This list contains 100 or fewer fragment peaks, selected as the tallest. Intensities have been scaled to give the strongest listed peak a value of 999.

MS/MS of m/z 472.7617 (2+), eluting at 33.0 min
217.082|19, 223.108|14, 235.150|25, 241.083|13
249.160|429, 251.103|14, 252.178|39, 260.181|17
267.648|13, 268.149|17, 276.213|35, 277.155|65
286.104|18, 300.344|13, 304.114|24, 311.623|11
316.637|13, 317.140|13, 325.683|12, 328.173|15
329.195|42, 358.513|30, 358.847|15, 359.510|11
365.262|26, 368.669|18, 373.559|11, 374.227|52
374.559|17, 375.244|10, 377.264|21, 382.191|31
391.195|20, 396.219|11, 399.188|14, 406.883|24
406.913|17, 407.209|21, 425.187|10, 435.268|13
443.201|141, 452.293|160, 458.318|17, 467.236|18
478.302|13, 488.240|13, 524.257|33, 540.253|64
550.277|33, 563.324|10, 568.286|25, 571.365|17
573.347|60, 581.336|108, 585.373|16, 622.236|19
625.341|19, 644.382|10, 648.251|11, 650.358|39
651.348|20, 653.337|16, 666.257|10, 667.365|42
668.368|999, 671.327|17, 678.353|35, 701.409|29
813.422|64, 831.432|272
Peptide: LYSESLAR[Label:13C(6)]
Certainty: confident, 99%
Competing matches: nothing close
Chemical formula: C35[13C]6H67N11O14; Backbone bonds with an ion: 6 of 7; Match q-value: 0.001
Annotated peaks: y2 +AR[Label:13C(6)] at 252.178, y3 +L at 365.262, y4 +S at 452.293, y5 +E at 581.336, y6 +S at 668.368, y7 +Y at 831.432, b2 +LY at 277.155, y2-17 at 235.150, y4-17 at 435.268, y5-18 at 563.324, y6-18 at 650.358, y6-17 at 651.348, y6-18^2 at 325.683, y7-18 at 813.422, a2 at 249.160, internal-SE at 217.082, internal-YS-28 at 223.108, internal-YS at 251.103, internal-SES-18 at 286.104, internal-SES at 304.114

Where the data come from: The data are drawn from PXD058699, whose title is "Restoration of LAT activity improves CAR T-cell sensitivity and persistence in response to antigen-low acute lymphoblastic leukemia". This one is from Homo sapiens. Experimental condition: strain: Jurkat (CD22BBz CAR clone) co-incubated with NALM6; material: cells; time: 15 min co-incubation; extract: phosphopeptides (TiO2 and Fe-NTA enrichment); fraction: high pH fraction 6. Protein cleavage by trypsin. MS/MS on Q Exactive HF-X, fragmentation by HCD.